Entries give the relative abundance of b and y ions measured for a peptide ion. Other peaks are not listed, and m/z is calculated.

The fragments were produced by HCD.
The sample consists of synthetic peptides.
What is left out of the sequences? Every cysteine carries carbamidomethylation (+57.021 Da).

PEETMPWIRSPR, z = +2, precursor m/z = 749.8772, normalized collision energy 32
[175.119, 100%] y(1)
[227.103, 36%] b(2)
[272.172, 33%] y(2)
[356.145, 28%] b(3)
[456.264, 27%] y(7)^2+
[572.308, 68%] y(9)^2+
[636.830, 76%] y(10)^2+
[911.521, 53%] y(7)

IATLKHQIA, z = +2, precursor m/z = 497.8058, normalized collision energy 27
[185.128, 52%] b(2)
[203.139, 18%] y(2)
[286.176, 15%] b(3)
[331.198, 5%] y(3)
[332.711, 1%] b(6)^2+
[355.221, 2%] y(6)^2+
[396.740, 100%] b(7)^2+
[399.260, 3%] b(4)
[405.745, 61%] y(7)^2+
[441.264, 56%] y(8)^2+
[453.282, 65%] b(8)^2+
[468.257, 17%] y(4)
[527.355, 2%] b(5)
[596.352, 23%] y(5)
[664.414, 8%] b(6)
[709.436, 19%] y(6)
[792.473, 48%] b(7)
[810.483, 67%] y(7)
[881.520, 28%] y(8)

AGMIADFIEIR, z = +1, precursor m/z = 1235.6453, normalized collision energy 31
[175.119, 27%] y(1)
[260.106, 4%] b(3)
[288.203, 50%] y(2)
[373.190, 4%] b(4)
[417.246, 5%] y(3)
[530.330, 3%] y(4)
[559.254, 9%] b(6)
[677.398, 100%] y(5)
[706.323, 16%] b(7)
[792.425, 5%] y(6)
[819.407, 5%] b(8)
[863.462, 3%] y(7)
[948.450, 6%] b(9)
[1107.587, 4%] y(9)

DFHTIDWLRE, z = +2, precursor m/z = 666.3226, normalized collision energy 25
[148.060, 1%] y(1)
[263.103, 2%] b(2)
[304.162, 6%] y(2)
[400.162, 44%] b(3)
[417.246, 4%] y(3)
[501.209, 21%] b(4)
[535.275, 100%] y(8)^2+
[592.796, 15%] b(9)^2+
[603.325, 26%] y(4)
[608.809, 30%] y(9)^2+
[614.293, 11%] b(5)
[718.352, 31%] y(5)
[729.320, 15%] b(6)
[831.436, 32%] y(6)
[915.400, 2%] b(7)
[932.484, 63%] y(7)
[1028.484, 2%] b(8)
[1069.542, 8%] y(8)

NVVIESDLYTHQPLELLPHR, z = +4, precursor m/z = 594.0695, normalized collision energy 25
[175.119, 5%] y(1)
[214.119, 66%] b(2)
[313.187, 39%] b(3)
[409.231, 61%] y(3)
[522.315, 7%] y(4)
[606.988, 9%] y(15)^3+
[635.399, 7%] y(5)
[650.002, 9%] y(16)^3+
[687.697, 25%] y(17)^3+
[720.720, 36%] y(18)^3+
[752.407, 17%] y(12)^2+
[764.441, 21%] y(6)
[808.949, 10%] y(13)^2+
[909.979, 69%] y(15)^2+
[974.500, 100%] y(16)^2+
[1031.546, 8%] b(18)^2+

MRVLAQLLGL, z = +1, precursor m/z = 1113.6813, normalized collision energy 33
[288.149, 100%] b(2)
[387.217, 86%] b(3)
[571.338, 100%] b(5)
[699.397, 89%] b(6)
[812.481, 76%] b(7)
[925.565, 67%] b(8)
[982.587, 82%] b(9)

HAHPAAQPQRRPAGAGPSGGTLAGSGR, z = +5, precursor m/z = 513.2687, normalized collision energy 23
[160.090, 1%] y(3)^2+
[173.585, 2%] b(3)^2+
[175.119, 1%] y(1)
[188.601, 1%] y(4)^2+
[209.103, 7%] b(2)
[224.119, 13%] y(5)^2+
[232.140, 2%] y(2)
[257.630, 2%] b(5)^2+
[280.661, 18%] y(6)^2+
[293.148, 1%] b(6)^2+
[319.172, 8%] y(3)
[331.185, 3%] y(7)^2+
[346.162, 7%] b(3)
[357.178, 1%] b(7)^2+
[359.696, 1%] y(8)^2+
[376.194, 89%] y(4)
[417.559, 1%] b(11)^3+
[447.231, 100%] y(5)
[490.259, 15%] y(17)^3+
[514.252, 23%] b(5)
[535.282, 3%] b(16)^3+
[544.278, 1%] y(13)^2+
[547.784, 11%] b(10)^2+
[560.315, 14%] y(6)
[584.979, 1%] y(19)^3+
[596.644, 4%] b(18)^3+
[615.651, 4%] b(19)^3+
[617.330, 1%] y(20)^3+
[634.658, 22%] b(20)^3+
[661.363, 1%] y(7)
[668.340, 81%] b(21)^3+
[683.695, 2%] y(22)^3+
[706.035, 23%] b(22)^3+
[707.374, 2%] y(23)^3+
[729.714, 1%] b(23)^3+
[739.725, 1%] y(24)^3+
[748.721, 1%] b(24)^3+
[1002.007, 1%] b(21)^2+

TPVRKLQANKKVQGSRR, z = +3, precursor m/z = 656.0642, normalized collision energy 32
[175.119, 100%] y(1)
[199.108, 29%] b(2)
[298.176, 24%] b(3)
[568.849, 24%] b(10)^2+
[632.896, 17%] b(11)^2+
[682.430, 18%] b(12)^2+
[692.910, 16%] y(12)^2+
[702.401, 21%] y(6)
[756.958, 28%] y(13)^2+
[835.008, 67%] y(14)^2+
[884.542, 35%] y(15)^2+
[896.537, 50%] b(16)^2+

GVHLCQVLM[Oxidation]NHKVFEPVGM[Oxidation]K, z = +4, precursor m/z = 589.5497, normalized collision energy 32
[147.113, 42%] y(1)
[274.149, 59%] y(5)^2+
[294.156, 49%] b(3)
[348.168, 17%] b(6)^2+
[351.170, 44%] y(3)
[397.703, 16%] b(7)^2+
[407.240, 13%] b(4)
[450.238, 22%] y(4)
[521.267, 12%] y(13)^3+
[547.291, 92%] y(5)
[567.271, 20%] b(5)
[594.316, 20%] y(10)^2+
[603.636, 7%] b(15)^3+
[635.987, 14%] b(16)^3+
[650.320, 6%] y(16)^3+
[651.337, 14%] y(11)^2+
[653.313, 7%] b(11)^2+
[676.333, 14%] y(6)
[695.329, 100%] b(6)
[724.855, 30%] y(12)^2+
[733.701, 14%] y(18)^3+
[766.895, 12%] b(13)^2+
[781.397, 35%] y(13)^2+
[794.398, 40%] b(7)
[830.931, 12%] y(14)^2+
[904.950, 11%] b(15)^2+
[907.482, 12%] b(8)
[922.470, 11%] y(8)
[953.477, 6%] b(16)^2+

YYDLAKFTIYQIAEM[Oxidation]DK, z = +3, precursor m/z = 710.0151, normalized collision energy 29
[147.113, 21%] y(1)
[262.140, 8%] y(2)
[327.134, 22%] b(2)
[361.673, 6%] y(6)^2+
[409.175, 20%] y(3)
[442.161, 42%] b(3)
[538.218, 29%] y(4)
[558.292, 5%] b(9)^2+
[609.255, 100%] y(5)
[626.282, 8%] b(5)
[722.339, 92%] y(6)
[751.882, 8%] y(12)^2+
[754.377, 7%] b(6)
[787.400, 23%] y(13)^2+
[843.942, 11%] y(14)^2+
[850.398, 30%] y(7)
[901.445, 48%] b(7)
[901.456, 48%] y(15)^2+
[982.987, 10%] y(16)^2+
[1002.493, 27%] b(8)
[1013.461, 31%] y(8)
[1115.577, 28%] b(9)
[1126.545, 5%] y(9)
[1227.593, 13%] y(10)
[1278.641, 10%] b(10)
[1374.661, 12%] y(11)
[1406.699, 4%] b(11)

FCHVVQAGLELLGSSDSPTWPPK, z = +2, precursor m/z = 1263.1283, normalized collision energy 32
[147.113, 3%] y(1)
[244.166, 19%] y(2)
[308.106, 2%] b(2)
[341.218, 100%] y(3)
[445.165, 52%] b(3)
[527.298, 6%] y(4)
[544.234, 40%] b(4)
[627.819, 1%] b(11)^2+
[628.345, 2%] y(5)
[643.302, 30%] b(5)
[725.398, 14%] y(6)
[771.361, 18%] b(6)
[812.430, 21%] y(7)
[842.398, 22%] b(7)
[857.417, 2%] b(16)^2+
[899.419, 9%] b(8)
[900.933, 1%] b(17)^2+
[927.457, 3%] y(8)
[1012.503, 11%] b(9)
[1014.489, 5%] y(9)
[1101.521, 4%] y(10)
[1109.579, 6%] y(21)^2+
[1141.546, 14%] b(10)
[1141.549, 14%] b(21)^2+
[1158.543, 16%] y(11)
[1254.630, 14%] b(11)
[1271.627, 7%] y(12)
[1367.714, 10%] b(12)
[1384.711, 8%] y(13)
[1424.735, 2%] b(13)
[1513.753, 7%] y(14)
[1626.837, 2%] y(15)
[1683.859, 11%] y(16)
[1713.827, 3%] b(16)
[1754.896, 10%] y(17)
[1800.859, 2%] b(17)
[1882.954, 5%] y(18)
[1982.023, 5%] y(19)

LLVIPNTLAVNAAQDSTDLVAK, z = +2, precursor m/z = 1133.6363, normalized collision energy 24
[147.113, 6%] y(1)
[218.150, 7%] y(2)
[227.175, 31%] b(2)
[317.218, 5%] y(3)
[326.244, 95%] b(3)
[430.302, 3%] y(4)
[439.328, 29%] b(4)
[733.409, 2%] y(7)
[751.471, 7%] b(7)
[848.436, 4%] y(8)
[864.555, 5%] b(8)
[914.476, 100%] y(18)^2+
[935.592, 6%] b(9)
[971.018, 24%] y(19)^2+
[976.495, 5%] y(9)
[1020.552, 4%] y(20)^2+
[1034.661, 6%] b(10)
[1047.532, 9%] y(10)
[1118.569, 8%] y(11)
[1148.704, 3%] b(11)
[1232.612, 25%] y(12)
[1331.680, 13%] y(13)
[1402.717, 18%] y(14)
[1515.801, 7%] y(15)
[1616.849, 3%] y(16)
[1827.945, 42%] y(18)

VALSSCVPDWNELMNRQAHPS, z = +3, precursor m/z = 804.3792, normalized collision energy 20
[171.113, 32%] b(2)
[203.103, 7%] y(2)
[284.197, 20%] b(3)
[340.162, 1%] y(3)
[371.229, 11%] b(4)
[411.199, 1%] y(4)
[458.261, 3%] b(5)
[618.292, 6%] b(6)
[648.809, 1%] y(11)^2+
[717.360, 10%] b(7)
[741.849, 5%] y(12)^2+
[799.362, 8%] y(13)^2+
[809.401, 1%] y(7)
[847.889, 100%] y(14)^2+
[897.423, 19%] y(15)^2+
[940.442, 1%] y(8)
[977.438, 23%] y(16)^2+
[1020.954, 36%] y(17)^2+
[1053.526, 1%] y(9)
[1064.470, 53%] y(18)^2+
[1105.017, 2%] b(19)^2+
[1121.012, 13%] y(19)^2+
[1156.531, 3%] y(20)^2+